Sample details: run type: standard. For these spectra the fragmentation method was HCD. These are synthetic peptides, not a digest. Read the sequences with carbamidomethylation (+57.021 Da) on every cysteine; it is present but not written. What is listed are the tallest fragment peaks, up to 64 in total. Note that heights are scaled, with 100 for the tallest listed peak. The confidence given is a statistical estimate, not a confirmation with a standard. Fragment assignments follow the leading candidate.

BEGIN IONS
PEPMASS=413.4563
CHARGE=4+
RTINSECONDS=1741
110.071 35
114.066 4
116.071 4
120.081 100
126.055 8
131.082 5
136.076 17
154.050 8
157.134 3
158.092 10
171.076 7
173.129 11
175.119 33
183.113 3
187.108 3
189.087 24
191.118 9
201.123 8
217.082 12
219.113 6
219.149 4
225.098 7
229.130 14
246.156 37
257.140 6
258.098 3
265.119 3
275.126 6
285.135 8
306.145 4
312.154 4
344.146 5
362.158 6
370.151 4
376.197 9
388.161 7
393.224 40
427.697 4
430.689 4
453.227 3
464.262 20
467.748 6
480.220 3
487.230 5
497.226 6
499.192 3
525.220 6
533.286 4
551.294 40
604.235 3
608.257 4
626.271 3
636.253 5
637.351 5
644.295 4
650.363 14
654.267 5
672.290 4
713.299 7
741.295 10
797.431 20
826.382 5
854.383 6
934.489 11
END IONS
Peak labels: 175.12 (y_1 +R), 246.16 (y_2 +A), 393.22 (y_3 +F), 464.26 (y_4 +A), 551.29 (y_5 +S), 650.36 (y_6 +V), 797.43 (y_7 +F), 934.49 (y_8 +H), 467.75 (y_8++), 201.12 (b_2 +LS), 854.38 (b_7), 427.70 (b_7++), 158.09 (y_1-NH3), 229.13 (y_2-NH3), 376.20 (y_3-NH3), 533.29 (y_5-H2O), 183.11 (b_2-H2O), 312.15 (b_3-H2O), 173.13 (a_2), 826.38 (a_7), 187.11 (int(VS)), 189.09 (int(SE-CO)), 191.12 (int(AF-CO)), 217.08 (int(SE)), 219.11 (int(AF)), 225.10 (int(SH)), 257.14 (int(HF-CO)), 275.13 (int(HH)), 285.14 (int(HF)), 306.15 (int(SAF)), 344.15 (int(SHH-H2O)), 362.16 (int(SHH)), 370.15 (int(YSH-H2O)), 388.16 (int(YSH)), 525.22 (int(YSHH)), 110.07 (Imm-H), 120.08 (Imm-F), 136.08 (Imm-Y)
Assignment: LSEYSHHFVSAFAR, very strong, 99%
PTMs: none
Mass error: +0.6 ppm
Bond coverage: 9 of 13
Measured neutral mass: 1649.796 Da
Order taken from the database: L1-S2, E3-H6